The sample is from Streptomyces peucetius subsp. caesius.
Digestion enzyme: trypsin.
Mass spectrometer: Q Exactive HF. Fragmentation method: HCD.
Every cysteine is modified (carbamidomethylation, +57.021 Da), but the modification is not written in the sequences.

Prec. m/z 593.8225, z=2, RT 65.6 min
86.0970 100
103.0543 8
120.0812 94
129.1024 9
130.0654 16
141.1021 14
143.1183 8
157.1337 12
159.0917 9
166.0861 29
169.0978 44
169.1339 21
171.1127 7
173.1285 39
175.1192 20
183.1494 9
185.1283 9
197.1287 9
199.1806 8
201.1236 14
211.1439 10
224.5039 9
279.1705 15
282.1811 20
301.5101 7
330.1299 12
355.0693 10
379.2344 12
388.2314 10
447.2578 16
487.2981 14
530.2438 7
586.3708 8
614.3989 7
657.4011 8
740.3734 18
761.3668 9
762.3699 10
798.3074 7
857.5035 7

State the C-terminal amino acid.
Phenylalanine [F].

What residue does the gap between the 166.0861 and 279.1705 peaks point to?
gap=113.0844; residue=leucine or isoleucine (L/I); residue mass=113.0841

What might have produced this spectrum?
TVEEAPLPALF
Certainty: 99%
Competing matches: nothing close

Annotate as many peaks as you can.
86.0970 (immonium L/I), 120.0812 (immonium F), 141.1021 (AP-CO internal), 157.1337 (AL-CO internal), 166.0861 (y1), 169.0978 (AP internal), 173.1285 (a2), 183.1494 (PL-CO internal), 185.1283 (AL internal), 201.1236 (b2), 211.1439 (PL internal), 279.1705 (y2), 282.1811 (APL internal), 330.1299 (EEA internal), 379.2344 (APLP internal), 447.2578 (y4), 530.2438 (b5), 657.4011 (y6), 740.3734 (b7)

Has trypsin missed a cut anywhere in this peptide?
No missed sites.

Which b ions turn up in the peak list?
b2, b5 and b7.

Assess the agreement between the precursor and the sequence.
The expected m/z is 593.8213, making the error +1.9 ppm.